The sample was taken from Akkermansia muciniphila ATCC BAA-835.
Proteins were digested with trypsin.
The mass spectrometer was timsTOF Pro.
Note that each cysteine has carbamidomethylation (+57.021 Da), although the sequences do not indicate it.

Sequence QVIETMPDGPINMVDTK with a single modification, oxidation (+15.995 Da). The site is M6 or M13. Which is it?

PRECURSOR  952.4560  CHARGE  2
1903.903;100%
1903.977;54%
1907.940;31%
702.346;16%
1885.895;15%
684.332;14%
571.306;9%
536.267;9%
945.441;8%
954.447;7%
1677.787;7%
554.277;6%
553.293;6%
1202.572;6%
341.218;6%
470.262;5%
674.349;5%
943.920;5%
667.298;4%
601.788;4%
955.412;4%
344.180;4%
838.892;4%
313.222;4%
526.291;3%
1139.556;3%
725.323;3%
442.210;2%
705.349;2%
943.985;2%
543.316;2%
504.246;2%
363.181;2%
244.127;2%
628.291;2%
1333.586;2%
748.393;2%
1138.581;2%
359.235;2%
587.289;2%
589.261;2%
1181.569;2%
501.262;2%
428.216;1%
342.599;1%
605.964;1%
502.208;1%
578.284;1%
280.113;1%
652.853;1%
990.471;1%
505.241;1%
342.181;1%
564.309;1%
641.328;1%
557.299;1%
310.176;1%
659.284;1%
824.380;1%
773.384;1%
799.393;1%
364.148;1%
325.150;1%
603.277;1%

Take y11^2 at 601.788, b6 at 702.346 and y11 at 1202.572: this evidence fits M13 and not M6. The modification is located at M13, i.e. QVIETMPDGPINM(ox)VDTK.

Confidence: 99%
Peak assignments:
y3 363.181
y11 1202.572
y11^2 601.788
y12^2 667.298
y15^2 838.892
b3 341.218
b4 470.262
b5 571.306
b6 702.346
b7 799.393
b11 1181.569
b5-H2O 553.293
b5-NH3 554.277
b6-H2O 684.332
a3 313.222
a6 674.349
prec 1903.903
internal IET 344.180